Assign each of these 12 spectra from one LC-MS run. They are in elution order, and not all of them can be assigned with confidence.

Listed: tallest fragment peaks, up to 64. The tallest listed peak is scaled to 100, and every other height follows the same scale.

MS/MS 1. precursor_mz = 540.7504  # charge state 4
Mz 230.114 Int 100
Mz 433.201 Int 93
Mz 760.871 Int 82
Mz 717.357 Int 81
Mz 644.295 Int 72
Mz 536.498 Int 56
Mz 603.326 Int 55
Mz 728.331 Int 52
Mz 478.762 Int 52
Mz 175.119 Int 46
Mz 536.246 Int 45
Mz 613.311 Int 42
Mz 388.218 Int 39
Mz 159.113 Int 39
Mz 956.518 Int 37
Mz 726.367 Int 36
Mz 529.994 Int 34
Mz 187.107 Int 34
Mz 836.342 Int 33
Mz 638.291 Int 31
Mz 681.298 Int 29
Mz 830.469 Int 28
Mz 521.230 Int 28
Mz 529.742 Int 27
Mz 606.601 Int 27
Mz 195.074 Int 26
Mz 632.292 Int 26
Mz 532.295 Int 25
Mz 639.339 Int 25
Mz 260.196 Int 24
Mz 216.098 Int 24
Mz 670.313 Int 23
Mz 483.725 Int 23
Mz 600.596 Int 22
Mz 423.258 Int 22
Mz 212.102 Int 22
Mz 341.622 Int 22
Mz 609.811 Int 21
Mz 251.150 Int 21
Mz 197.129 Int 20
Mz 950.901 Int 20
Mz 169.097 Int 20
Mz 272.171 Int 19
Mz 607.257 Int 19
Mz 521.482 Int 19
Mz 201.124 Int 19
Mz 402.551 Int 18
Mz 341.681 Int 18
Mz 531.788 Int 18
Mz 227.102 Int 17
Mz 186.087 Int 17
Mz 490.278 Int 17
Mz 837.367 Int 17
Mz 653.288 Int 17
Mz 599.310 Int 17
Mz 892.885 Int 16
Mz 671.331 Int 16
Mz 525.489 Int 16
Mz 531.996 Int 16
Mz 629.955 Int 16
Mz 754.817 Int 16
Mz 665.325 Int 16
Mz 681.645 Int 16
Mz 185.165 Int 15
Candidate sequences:
1. TQLGEDHEKTKESSEYLK plus a calcium ion in place of two protons (+37.947 Da), site not determined	40%
2. anything else	60%
Fragment assignments:
212.10,b2-H2O
230.11,b2
260.20,y2
423.26,y3
536.25,parent-H2O++++
536.50,parent-NH3++++
606.60,y15+++
639.34,y5
644.30,y16+++
653.29,b11++
726.37,y6
950.90,b16++

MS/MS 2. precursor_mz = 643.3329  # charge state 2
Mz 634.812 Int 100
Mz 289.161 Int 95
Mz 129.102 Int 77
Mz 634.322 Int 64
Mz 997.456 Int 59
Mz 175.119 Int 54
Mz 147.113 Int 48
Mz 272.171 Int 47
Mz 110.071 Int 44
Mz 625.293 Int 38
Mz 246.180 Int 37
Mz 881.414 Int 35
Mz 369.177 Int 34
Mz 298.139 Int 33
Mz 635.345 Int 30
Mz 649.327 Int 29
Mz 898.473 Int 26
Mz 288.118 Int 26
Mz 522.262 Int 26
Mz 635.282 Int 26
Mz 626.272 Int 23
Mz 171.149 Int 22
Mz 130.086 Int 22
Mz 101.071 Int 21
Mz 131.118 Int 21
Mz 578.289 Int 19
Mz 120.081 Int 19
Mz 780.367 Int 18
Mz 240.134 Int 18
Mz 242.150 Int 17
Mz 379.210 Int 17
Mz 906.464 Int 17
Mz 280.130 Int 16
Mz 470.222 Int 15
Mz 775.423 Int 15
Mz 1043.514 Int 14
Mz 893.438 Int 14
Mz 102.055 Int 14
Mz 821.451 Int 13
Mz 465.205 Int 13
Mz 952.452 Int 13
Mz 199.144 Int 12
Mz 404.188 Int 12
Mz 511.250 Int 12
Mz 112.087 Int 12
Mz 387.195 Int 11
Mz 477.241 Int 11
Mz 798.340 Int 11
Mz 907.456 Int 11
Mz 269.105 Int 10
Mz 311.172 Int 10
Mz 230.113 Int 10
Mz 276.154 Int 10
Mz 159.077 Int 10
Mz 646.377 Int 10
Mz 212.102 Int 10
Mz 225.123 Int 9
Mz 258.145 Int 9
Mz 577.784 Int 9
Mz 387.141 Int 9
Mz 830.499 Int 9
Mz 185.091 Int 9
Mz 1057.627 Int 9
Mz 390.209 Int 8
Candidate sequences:
1. LQHMTLAEDVK via the M+1 peak	99%
Molecular formula: C55H93N15O18S
Calculated monoisotopic mass: 1283.6544 Da
Share of listed intensity explained: 32%
Fragment assignments:
101.07,imm. Q
102.06,imm. E
110.07,imm. H
129.10,y1-H2O
130.09,y1-NH3
147.11,y1
225.12,b2-NH3
242.15,b2
246.18,y2
379.21,b3
511.25,b9-H2O++
522.26,y9++
577.78,y10-NH3++
578.29,y10-NH3++ 13C
634.32,parent-NH3++
775.42,y7
906.46,y8
1043.51,y9

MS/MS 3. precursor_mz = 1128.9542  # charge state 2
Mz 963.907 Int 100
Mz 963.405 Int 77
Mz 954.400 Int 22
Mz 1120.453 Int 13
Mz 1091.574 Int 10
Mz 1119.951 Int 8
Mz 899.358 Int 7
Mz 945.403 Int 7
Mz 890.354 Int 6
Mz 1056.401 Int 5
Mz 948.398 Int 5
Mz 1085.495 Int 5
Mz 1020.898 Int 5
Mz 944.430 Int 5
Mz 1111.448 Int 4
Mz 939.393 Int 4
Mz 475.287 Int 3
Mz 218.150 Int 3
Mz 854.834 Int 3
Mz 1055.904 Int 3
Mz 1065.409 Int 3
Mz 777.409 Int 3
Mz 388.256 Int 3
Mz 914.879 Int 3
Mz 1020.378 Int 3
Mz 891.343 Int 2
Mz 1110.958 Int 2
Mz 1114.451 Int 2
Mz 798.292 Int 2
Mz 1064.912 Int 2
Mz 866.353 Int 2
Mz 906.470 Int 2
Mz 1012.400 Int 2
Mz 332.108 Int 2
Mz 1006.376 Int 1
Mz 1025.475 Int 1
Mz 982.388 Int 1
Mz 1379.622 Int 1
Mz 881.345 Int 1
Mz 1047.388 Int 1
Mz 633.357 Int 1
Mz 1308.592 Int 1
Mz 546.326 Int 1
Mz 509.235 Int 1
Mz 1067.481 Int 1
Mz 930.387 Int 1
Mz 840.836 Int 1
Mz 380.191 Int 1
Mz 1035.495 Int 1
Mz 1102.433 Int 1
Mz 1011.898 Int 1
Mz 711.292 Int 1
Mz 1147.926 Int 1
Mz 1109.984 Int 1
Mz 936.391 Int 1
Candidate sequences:
1. SEDPPGQEAGSEEEGSSASGLAK with a calcium ion in place of two protons (+37.947 Da) (unlocalised)	90%
Fragment assignments:
218.15,y2
332.11,b3
380.19,int. PPGQ
388.26,y4
475.29,y5
546.33,y6
633.36,y7
711.29,b7
777.41,y9
866.35,y18++
914.88,y19++
954.40,y20-H2O++
963.41,y20++
963.91,y20++ 13C
1012.40,y21-NH3++
1035.50,y11
1119.95,parent-H2O++
1120.45,parent-NH3++
1308.59,y14
1379.62,y15

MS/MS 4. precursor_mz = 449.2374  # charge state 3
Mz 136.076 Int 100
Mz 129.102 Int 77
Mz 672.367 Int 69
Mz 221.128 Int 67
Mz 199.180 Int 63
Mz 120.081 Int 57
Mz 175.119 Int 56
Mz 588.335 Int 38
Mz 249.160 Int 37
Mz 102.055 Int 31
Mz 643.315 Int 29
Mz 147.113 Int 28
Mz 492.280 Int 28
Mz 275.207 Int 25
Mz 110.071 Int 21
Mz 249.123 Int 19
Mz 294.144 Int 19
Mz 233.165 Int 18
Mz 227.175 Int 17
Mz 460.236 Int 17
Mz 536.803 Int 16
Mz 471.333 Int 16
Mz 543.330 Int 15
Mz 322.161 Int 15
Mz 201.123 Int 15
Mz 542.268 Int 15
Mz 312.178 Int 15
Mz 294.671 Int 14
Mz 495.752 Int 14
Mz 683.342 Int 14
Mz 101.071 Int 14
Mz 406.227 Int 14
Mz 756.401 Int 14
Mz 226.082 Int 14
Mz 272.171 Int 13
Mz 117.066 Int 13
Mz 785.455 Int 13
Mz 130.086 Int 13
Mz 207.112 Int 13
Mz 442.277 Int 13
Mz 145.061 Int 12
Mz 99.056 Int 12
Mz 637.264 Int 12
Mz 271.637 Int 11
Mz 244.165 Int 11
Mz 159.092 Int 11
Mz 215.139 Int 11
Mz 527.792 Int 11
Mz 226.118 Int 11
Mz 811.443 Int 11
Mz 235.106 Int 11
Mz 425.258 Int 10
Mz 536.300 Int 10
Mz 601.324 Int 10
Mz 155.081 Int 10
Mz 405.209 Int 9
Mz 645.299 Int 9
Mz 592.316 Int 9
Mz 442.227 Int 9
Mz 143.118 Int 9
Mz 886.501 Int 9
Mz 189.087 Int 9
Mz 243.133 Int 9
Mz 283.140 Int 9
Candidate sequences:
1. GSEFLKEELHR via the M+1 peak	90%
Molecular formula: C59H93N17O19
Calculated monoisotopic mass: 1343.6834 Da
Share of listed intensity explained: 22%
Fragment assignments:
102.06,imm. E
110.07,imm. H
117.07,a2
120.08,imm. F
145.06,b2
175.12,y1
312.18,y2
406.23,y6++
425.26,y3
527.79,y8-NH3++
536.30,y8++
536.80,y8++ 13C
683.34,y5
811.44,y6

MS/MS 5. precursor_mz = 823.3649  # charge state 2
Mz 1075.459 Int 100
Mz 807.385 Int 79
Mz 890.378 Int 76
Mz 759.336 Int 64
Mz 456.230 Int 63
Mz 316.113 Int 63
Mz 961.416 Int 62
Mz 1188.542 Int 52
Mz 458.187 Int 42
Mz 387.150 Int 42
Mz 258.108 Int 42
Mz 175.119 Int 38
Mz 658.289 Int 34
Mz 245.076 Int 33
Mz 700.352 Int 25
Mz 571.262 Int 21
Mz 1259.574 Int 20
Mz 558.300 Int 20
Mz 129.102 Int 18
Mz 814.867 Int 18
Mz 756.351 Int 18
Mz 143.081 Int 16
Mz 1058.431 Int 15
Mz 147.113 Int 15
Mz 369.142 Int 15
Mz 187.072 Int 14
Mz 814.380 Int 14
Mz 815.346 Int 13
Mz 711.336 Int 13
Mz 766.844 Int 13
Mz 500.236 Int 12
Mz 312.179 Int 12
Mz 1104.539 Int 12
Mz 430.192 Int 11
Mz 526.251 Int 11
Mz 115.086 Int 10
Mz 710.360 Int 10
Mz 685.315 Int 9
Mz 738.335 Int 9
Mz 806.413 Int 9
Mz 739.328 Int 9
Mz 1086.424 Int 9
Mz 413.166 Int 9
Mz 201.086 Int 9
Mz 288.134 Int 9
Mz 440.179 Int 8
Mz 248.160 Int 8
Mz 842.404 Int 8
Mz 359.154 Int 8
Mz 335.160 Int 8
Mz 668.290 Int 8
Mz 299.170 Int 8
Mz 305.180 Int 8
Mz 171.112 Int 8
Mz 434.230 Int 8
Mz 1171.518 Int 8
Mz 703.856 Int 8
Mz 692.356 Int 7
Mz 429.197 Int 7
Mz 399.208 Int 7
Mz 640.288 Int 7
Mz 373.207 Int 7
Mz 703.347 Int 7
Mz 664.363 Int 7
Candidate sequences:
1. AADEALNAMTSN[Deamidated]GSHR	99%
Molecular formula: C64H104N22O27S
Calculated monoisotopic mass: 1644.7162 Da
Share of listed intensity explained: 60%
Fragment assignments:
115.09,a2
143.08,b2
175.12,y1
187.07,int. AD
201.09,int. EA
245.08,int. DE
258.11,b3
299.17,int. ALN
312.18,y2
316.11,int. ADE
359.15,a4
369.14,b4-H2O
387.15,b4
399.21,y3
429.20,int. DEAL
430.19,a5
440.18,b5-H2O
456.23,y4
458.19,b5
658.29,y6
668.29,b7-NH3
685.32,b7
738.34,b8-H2O
739.33,b8-NH3
756.35,b8
759.34,y7
890.38,y8
961.42,y9
1171.52,y11-NH3
1188.54,y11
1259.57,y12

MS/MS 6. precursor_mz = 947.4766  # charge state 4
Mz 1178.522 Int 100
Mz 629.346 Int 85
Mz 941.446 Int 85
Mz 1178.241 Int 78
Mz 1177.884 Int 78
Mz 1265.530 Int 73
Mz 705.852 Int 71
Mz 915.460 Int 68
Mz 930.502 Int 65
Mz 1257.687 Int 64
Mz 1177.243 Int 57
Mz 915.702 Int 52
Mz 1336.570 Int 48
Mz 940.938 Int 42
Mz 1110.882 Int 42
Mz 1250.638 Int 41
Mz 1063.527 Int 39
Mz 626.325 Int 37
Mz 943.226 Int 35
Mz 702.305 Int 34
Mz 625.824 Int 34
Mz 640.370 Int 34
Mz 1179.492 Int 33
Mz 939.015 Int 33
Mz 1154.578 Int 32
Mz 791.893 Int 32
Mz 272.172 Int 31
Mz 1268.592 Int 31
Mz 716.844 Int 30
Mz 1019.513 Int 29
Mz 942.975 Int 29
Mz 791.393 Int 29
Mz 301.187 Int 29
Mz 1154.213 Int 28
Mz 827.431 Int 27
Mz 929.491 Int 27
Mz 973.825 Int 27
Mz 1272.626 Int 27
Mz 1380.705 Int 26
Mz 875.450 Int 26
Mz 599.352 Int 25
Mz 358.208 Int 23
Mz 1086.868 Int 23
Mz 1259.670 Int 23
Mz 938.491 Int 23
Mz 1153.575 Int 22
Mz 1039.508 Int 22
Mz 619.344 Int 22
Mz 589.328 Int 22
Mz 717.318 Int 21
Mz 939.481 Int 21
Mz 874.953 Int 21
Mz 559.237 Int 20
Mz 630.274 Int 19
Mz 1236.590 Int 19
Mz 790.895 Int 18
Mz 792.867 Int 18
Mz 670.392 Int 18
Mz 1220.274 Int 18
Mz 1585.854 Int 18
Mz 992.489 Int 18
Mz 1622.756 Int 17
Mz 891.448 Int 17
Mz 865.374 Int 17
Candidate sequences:
1. KKAEAAAAAMATPARPGEAEDAAERPLQDEPAAAAGPGK via the M+1 peak	60%
2. anything else	40%
Fragment assignments:
301.19,y3
358.21,y4
599.35,b6
670.39,b7
874.95,y18++
875.45,y18++ 13C
942.98,parent-NH3++++
943.23,parent-NH3++++ 13C
1019.51,b21++
1039.51,y32+++
1086.87,y34+++
1153.58,y36+++
1177.24,y37+++
1272.63,b26-H2O++

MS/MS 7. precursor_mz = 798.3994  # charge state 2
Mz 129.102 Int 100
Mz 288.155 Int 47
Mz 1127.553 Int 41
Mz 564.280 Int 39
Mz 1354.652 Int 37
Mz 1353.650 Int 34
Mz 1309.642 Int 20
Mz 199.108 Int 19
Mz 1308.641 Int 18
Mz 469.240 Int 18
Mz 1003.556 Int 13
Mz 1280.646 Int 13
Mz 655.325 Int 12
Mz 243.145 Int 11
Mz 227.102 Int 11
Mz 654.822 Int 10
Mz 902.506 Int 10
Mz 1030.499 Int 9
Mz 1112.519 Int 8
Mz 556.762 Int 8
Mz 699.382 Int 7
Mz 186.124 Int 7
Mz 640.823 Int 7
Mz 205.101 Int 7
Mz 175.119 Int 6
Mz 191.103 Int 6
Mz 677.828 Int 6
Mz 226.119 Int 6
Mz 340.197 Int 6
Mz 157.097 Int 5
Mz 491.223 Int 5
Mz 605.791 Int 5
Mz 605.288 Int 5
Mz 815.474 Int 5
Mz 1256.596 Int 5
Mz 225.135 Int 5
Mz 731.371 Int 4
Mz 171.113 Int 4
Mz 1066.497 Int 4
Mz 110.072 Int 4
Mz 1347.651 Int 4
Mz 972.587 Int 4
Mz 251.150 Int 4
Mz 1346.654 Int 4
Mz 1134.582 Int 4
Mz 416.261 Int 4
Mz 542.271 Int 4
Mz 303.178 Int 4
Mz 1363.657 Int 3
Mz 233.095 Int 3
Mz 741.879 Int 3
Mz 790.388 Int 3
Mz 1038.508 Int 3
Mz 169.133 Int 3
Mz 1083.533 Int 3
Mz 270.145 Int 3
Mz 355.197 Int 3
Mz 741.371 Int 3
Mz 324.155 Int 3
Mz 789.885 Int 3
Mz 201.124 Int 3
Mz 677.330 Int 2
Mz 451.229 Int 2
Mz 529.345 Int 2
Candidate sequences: no reliable match

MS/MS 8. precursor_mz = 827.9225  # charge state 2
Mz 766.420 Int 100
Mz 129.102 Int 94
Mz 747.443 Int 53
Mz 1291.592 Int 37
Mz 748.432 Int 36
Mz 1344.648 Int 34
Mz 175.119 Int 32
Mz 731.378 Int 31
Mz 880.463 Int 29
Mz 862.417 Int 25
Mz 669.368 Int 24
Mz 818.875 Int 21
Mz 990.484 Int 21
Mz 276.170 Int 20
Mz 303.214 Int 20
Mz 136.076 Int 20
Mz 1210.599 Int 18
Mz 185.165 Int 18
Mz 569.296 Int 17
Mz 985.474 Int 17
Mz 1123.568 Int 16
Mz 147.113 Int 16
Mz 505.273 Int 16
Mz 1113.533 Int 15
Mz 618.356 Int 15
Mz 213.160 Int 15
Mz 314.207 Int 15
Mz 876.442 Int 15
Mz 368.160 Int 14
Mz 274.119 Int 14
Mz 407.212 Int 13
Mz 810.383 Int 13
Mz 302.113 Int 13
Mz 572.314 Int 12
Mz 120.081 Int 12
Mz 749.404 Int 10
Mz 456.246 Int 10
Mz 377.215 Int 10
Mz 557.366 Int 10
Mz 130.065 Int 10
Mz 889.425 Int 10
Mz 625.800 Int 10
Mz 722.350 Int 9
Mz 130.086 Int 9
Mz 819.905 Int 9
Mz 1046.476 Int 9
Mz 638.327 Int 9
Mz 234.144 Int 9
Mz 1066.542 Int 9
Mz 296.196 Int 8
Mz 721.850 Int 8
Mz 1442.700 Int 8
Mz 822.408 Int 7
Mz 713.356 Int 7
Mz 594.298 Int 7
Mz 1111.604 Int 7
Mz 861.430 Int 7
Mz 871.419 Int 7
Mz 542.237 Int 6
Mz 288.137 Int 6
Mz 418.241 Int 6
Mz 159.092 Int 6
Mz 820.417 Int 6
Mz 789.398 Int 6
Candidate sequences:
1. VLTMSGWNPPPGN[Deamidated]RK	98%
Molecular formula: C73H115N21O21S
Calculated monoisotopic mass: 1653.8297 Da
Share of listed intensity explained: 41%
Fragment assignments:
129.10,y1-H2O
130.09,y1-NH3
147.11,y1
159.09,imm. W
185.17,a2
213.16,b2
296.20,b3-H2O
303.21,y2
314.21,b3
418.24,y3
572.31,y5
669.37,y6
721.85,y13++
722.35,y13++ 13C
766.42,y7
861.43,a8
871.42,b8-H2O
880.46,y8
889.43,b8
1066.54,y9
1123.57,y10
1210.60,y11

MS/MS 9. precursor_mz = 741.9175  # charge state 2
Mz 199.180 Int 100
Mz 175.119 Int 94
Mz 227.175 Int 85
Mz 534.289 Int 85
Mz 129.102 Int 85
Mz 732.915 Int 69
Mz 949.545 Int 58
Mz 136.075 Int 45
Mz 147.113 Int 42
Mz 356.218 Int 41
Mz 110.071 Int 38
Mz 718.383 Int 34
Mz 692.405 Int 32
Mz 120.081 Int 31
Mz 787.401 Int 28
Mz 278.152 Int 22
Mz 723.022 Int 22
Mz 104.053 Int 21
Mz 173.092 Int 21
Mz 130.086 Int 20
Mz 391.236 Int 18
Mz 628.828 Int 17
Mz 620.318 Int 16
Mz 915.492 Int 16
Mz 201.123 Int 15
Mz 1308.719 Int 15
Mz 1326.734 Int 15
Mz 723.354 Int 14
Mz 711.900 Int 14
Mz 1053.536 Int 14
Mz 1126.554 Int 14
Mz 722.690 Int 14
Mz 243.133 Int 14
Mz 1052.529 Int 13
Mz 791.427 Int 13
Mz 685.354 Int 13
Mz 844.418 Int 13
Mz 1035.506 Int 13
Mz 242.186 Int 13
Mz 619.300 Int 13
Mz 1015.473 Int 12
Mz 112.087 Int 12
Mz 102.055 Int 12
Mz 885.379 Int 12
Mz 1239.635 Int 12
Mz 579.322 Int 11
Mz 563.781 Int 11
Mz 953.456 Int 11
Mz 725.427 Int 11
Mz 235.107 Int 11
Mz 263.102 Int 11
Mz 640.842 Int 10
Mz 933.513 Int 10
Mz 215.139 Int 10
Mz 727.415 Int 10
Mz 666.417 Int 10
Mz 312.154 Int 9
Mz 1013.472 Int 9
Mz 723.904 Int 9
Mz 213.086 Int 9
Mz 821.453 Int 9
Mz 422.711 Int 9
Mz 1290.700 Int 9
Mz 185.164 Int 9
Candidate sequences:
1. LIIGDKEIFGISR and a sodium ion in place of a proton (+21.982 Da), position not fixed by the fragments	90%
Fragment assignments:
102.06,imm. E
112.09,imm. R-NH3
120.08,imm. F
175.12,y1
199.18,a2
201.12,int. IS
215.14,int. EI-CO
227.18,b2
243.13,int. EI
534.29,b5
563.78,y10-NH3++
579.32,y5
620.32,y11-NH3++
628.83,y11++
692.41,y6
732.92,parent-H2O++
791.43,b7
821.45,y7
949.55,y8
1126.55,y10-NH3
1239.64,y11-NH3
1290.70,b12-H2O
1308.72,b12

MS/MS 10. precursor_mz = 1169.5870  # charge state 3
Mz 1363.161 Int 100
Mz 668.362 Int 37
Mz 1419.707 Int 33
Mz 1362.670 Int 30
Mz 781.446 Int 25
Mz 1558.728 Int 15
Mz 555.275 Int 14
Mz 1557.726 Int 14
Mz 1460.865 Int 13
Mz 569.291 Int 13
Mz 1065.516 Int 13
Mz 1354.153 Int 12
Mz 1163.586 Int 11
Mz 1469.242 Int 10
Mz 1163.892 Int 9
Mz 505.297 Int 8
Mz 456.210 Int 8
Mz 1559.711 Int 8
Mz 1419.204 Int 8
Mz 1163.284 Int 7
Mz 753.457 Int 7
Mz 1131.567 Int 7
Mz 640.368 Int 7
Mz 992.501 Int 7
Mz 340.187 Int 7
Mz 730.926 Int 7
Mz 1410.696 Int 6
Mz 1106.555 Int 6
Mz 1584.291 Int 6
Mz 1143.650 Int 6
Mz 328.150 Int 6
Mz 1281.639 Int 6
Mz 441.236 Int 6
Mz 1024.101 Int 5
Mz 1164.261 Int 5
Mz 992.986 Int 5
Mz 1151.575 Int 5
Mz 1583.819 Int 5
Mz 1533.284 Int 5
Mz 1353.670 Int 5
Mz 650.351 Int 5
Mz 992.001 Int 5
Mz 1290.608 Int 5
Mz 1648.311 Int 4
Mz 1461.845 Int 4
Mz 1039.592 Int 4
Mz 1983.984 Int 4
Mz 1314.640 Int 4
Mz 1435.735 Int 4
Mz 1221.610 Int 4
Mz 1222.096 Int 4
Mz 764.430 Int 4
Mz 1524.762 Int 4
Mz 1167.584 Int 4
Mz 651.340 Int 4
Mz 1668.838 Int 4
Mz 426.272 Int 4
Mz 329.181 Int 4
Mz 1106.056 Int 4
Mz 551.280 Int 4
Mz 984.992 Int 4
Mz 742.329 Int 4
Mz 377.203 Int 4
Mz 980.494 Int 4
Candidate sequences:
1. LPETQVLPGEIDETPLSKPGHDLASMEDKTEK via the M+2 peak	90%
Molecular formula: C151H246N38O55S
Calculated monoisotopic mass: 3503.7341 Da
Share of listed intensity explained: 66%
Fragment assignments:
328.15,int. PET
329.18,int. TQV
340.19,b3
377.20,y3
426.27,int. PLSK
441.24,b4
456.21,int. PETQ
505.30,y4
551.28,b5-H2O
555.28,int. PETQV
569.29,b5
640.37,a6
650.35,b6-H2O
651.34,b6-NH3
668.36,b6
764.43,b7-NH3
781.45,b7
992.00,y18++
992.50,y18++ 13C
1151.58,y10
1353.67,y25-H2O++
1354.15,y25-NH3++
1362.67,y25++
1363.16,y25++ 13C
1410.70,y26-NH3++
1419.20,y26++
1419.71,y26++ 13C
1557.73,y14
1558.73,y14 13C

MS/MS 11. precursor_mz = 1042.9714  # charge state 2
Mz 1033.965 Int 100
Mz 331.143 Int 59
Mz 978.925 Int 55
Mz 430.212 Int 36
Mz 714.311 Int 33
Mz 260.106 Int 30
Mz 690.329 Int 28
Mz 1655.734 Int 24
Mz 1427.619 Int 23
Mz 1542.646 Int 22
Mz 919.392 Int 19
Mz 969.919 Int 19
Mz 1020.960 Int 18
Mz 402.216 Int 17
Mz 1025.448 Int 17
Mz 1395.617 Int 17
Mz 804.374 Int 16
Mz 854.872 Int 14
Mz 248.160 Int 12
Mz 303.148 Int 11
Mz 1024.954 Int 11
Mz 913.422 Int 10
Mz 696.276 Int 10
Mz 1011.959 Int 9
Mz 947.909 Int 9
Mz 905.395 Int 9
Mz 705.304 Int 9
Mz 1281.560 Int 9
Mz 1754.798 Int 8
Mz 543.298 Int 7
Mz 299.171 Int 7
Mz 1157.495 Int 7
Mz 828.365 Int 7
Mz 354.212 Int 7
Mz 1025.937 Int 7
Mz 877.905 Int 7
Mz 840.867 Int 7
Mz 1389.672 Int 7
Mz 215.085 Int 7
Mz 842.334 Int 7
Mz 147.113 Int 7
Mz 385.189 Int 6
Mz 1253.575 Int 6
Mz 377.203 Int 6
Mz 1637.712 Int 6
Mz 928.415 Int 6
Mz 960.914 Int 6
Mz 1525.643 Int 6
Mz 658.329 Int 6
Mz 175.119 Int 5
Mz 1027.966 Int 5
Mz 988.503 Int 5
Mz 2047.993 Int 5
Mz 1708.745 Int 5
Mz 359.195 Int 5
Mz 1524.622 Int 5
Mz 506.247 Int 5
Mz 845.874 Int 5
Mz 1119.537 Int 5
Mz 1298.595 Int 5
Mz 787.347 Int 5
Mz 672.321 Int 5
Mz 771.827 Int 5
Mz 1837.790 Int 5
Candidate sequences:
1. GAMAVIDGNVMAINPSEETK plus a potassium ion in place of a proton (+37.956 Da), site not determined	90%
Fragment assignments:
147.11,y1
248.16,y2
260.11,b3
299.17,int. AIN
303.15,a4
331.14,b4
359.20,y3-H2O
377.20,y3
402.22,a5
430.21,b5
506.25,y4
543.30,b6
672.32,y6-H2O
690.33,y6
696.28,b7
771.83,y14++
787.35,y7-NH3
804.37,y7
828.37,y15++
877.91,y16++
913.42,y17++
988.50,y9
1033.97,parent-H2O++
1119.54,y10
1253.58,a13
1281.56,b13
1389.67,y13
1395.62,b14
1524.62,y14-H2O
1542.65,y14
1637.71,y15-H2O
1655.73,y15
1708.75,b17
1754.80,y16
1837.79,b18

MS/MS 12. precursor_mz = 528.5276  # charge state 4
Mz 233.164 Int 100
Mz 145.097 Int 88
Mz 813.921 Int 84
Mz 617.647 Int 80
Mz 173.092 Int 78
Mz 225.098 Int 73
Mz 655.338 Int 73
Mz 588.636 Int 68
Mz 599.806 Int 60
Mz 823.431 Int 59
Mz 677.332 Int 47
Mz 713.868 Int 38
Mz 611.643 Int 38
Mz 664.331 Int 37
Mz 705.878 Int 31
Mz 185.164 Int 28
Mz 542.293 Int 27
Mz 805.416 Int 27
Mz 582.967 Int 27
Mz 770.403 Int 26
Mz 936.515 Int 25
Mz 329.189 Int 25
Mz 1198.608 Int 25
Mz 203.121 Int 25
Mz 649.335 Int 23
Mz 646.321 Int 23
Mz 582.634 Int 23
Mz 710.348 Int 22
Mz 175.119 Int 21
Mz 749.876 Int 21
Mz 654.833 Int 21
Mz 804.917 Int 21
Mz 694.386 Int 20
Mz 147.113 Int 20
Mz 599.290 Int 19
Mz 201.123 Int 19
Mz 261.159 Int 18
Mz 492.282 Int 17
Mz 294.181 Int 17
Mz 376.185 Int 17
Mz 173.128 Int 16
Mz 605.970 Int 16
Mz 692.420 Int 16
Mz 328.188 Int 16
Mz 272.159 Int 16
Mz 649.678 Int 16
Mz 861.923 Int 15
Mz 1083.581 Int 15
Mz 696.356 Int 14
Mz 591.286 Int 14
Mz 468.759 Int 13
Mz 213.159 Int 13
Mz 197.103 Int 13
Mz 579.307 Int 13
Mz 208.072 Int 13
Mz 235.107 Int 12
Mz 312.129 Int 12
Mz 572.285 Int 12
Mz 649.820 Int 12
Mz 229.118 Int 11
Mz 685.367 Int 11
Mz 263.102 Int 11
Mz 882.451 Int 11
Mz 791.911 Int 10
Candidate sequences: not identified

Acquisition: Species in the dataset: Homo sapiens and Mus musculus. The digesting enzyme was trypsin. Instrument of acquisition: Q Exactive.